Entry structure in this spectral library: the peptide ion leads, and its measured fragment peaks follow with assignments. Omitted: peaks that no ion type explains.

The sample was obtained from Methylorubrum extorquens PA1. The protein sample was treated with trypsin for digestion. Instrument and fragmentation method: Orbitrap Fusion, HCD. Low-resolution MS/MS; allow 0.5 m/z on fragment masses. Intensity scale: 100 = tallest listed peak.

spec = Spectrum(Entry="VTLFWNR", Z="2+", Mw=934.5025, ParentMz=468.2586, mzs=[120.20, 159.07, 173.03, 201.15, 272.24, 289.25, 296.27, 475.33, 476.30, 622.39, 623.34, 718.49, 735.47, 736.50, 836.52], intensities=[16, 4, 47, 30, 6, 5, 18, 53, 11, 100, 18, 5, 68, 18, 13], ann=["imm. F", "imm. W", "a2", "b2", "y2-17", "y2", "b3-18", "y3", "y3 isotope", "y4", "y4 isotope", "y5-17", "y5", "y5 isotope", "y6"])
Est. probability: 99%

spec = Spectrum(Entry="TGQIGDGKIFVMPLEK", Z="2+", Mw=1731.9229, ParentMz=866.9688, mzs=[287.19, 468.55, 486.35, 572.37, 617.64, 724.37, 757.60, 788.10, 858.20, 870.47, 1116.76, 1161.87, 1333.94], intensities=[86, 15, 100, 15, 22, 22, 21, 17, 50, 18, 16, 24, 48], ann=["b3", "y4-18", "y4", "b6", "y5", "y13(2+)", "b8", "y14(2+)", "p-18(2+)", "b9", "b11", "y10", "y12"])
Est. probability: 99%